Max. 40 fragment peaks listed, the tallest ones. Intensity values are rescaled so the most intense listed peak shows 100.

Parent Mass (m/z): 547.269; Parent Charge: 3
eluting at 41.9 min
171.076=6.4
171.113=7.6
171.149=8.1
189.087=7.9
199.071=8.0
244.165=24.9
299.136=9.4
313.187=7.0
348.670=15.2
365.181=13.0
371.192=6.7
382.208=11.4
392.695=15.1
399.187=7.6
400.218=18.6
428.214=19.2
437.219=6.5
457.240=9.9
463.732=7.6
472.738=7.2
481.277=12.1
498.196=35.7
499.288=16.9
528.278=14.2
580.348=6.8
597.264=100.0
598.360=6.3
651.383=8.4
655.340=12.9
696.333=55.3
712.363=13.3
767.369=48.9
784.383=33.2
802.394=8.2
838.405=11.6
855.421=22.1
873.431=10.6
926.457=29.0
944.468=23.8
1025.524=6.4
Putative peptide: ESSLKQEAAVVSS(ph)PK, probability 0.95
PTMs: phosphorylation on S13
Formula: C66H115N18O28P
Monoisotopic mass: 1638.7866 Da
Bonds covered: 7 of 14
Protein: Probable ADP-ribosylation factor GTPase-activating protein AGD9 (AGD9, Q9FIQ0)
Position in protein: 157-171
Taxon: Arabidopsis thaliana
Fragment matches:
mz,ion
171.113,internal AV
189.087,a2
199.071,b2-H2O
244.165,y2
299.136,y5 2+
313.187,y3-H3PO4
348.670,y6 2+
371.192,internal EAAV
392.695,b7-H2O 2+
399.187,b4-H2O
400.218,y4-H3PO4
428.214,b8-H2O 2+
437.219,b8 2+
457.240,internal KQEA
463.732,b9-H2O 2+
472.738,b9 2+
498.196,y4
499.288,y5-H3PO4
597.264,y5
598.360,y6-H3PO4
655.340,b6-H2O
696.333,y6
712.363,y13 2+
767.369,y7
784.383,b7-H2O
802.394,b7
838.405,y8
855.421,b8-H2O
873.431,b8
926.457,b9-H2O
944.468,b9
1025.524,b10-H2O

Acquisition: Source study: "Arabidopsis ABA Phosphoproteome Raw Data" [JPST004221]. Material from Arabidopsis thaliana was analysed. Sample conditions: strain: Col-0; genotype: wild type; material: root; treatment: abscisic acid (ABA); dose: 50 µM; time: 0 min; extract: phosphopeptide enrichment (HAMMOC). Digestion was done with trypsin. Instrument used: Q Exactive. Fragmentation used: HCD.